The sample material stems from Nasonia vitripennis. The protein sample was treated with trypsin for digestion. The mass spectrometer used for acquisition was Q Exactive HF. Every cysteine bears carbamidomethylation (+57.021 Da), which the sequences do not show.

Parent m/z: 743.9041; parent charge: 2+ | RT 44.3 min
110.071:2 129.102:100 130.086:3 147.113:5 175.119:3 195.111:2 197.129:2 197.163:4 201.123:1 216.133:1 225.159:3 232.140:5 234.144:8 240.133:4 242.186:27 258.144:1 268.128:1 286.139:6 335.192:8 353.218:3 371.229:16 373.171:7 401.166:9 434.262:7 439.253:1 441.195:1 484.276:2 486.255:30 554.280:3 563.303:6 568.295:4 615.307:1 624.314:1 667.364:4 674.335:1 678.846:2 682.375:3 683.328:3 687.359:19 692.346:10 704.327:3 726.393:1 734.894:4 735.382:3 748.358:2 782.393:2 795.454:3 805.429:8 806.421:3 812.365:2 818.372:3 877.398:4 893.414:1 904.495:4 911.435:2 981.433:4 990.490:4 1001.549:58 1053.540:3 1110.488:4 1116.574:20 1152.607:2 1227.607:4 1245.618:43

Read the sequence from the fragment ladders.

Precursor m/z 743.9041 at 2+ works out to 1485.794 Da neutral mass.

From a start of water plus a proton (19.018), the y ions read from the C-terminal end:
y1 147.113: +128.095 = K
y2 234.144: +87.031 = S
y3 335.192: +101.048 = T
y4 434.262: +99.070 = V
y5 563.303: +129.041 = E
y6 692.346: +129.043 = E
y7 805.429: +113.083 = L/I
y8 904.495: +99.066 = V
y9 1001.549: +97.054 = P
y10 1116.574: +115.025 = D
y11 1245.618: +129.044 = E
Last y -> MH+ (whole peptide): 241.18 = perhaps K + L/I (order unknown)

From the N-terminus, the b series, with one proton (1.007) as its origin:
b2 242.186: +241.179 = perhaps K + L/I (order unknown)
b3 371.229: +129.043 = E
b4 486.255: +115.026 = D
b6 682.375: +196.120 = perhaps P + V (order unknown)
b7 795.454: +113.079 = L/I
b9 1053.540: +258.086 = possibly E + E
b10 1152.607: +99.067 = V
Last b -> MH+ - H2O (whole peptide): 316.18 = a gap, not read here

Partial sequence: [241.179 Da]EDPVLEEVTSK. Leu and Ile weigh the same, so both are written L.

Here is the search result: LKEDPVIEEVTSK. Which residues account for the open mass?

241.179: LK, 241.179 by calculation
Peptide mass: 1485.793 Da (calculated).

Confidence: 0.99
Ion assignments: y1-H2O 129.102, y1-NH3 130.086, y1 147.113, int PV 197.129, int VT 201.123, y2-H2O 216.133, b2-NH3 225.159, y2 234.144, int KE-H2O 240.133, b2 242.186, int KE 258.144, y3 335.192, b3-H2O 353.218, b3 371.229, int KED 373.171, y4 434.262, int PVIE 439.253, int EDPV 441.195, b4 486.255, y5 563.303, b10-NH3^2+ 568.295, int PVIEEV 667.364, y6-H2O 674.335, y12-NH3^2+ 678.846, b6 682.375, y12^2+ 687.359, y6 692.346, precursor-H2O^2+ 734.894, precursor-NH3^2+ 735.382, b7 795.454, y7 805.429, y8 904.495, y9 1001.549, b9 1053.540, y10 1116.574, b10 1152.607, y11-H2O 1227.607, y11 1245.618